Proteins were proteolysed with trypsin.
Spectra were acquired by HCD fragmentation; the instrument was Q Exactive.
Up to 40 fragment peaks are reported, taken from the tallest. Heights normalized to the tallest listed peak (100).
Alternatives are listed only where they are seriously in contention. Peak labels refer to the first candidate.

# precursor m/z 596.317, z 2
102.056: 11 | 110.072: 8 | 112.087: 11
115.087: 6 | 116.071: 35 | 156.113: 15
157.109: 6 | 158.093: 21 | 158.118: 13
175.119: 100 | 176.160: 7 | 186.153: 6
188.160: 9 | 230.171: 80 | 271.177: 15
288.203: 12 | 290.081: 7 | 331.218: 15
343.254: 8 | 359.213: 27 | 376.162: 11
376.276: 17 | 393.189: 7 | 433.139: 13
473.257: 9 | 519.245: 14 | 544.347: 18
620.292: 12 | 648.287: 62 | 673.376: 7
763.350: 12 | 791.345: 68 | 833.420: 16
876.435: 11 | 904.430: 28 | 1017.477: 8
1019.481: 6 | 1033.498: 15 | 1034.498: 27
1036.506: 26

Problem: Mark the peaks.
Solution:
y1 175.12
cleaved tag 230.17
b4 791.35
b3 648.29
b5 904.43
b1 359.21
y1-NH3 158.09
y4 544.35
y6 833.42
a1 331.22
y2-NH3 271.18
b2 519.25
int. C[+57.0215]EE[+14.0157] 433.14
a3 620.29
y2 288.20
a4 763.35
a5 876.44
immonium R-NH3 112.09
immonium E 102.06
int. C[+57.0215]E 290.08
y1-H2O 157.11

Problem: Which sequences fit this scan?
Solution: [+229.1629]-EC[+57.0215]EE[+14.0157]IIR
Conf.: probable
Other candidates: -

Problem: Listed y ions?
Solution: y1, y2, y4 and y6.

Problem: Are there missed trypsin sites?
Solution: None were missed.

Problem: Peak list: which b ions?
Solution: b1, b2, b3, b4 and b5.

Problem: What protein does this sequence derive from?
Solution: Fibrinogen beta chain (Fgb, Q8K0E8), residues 230 to 236.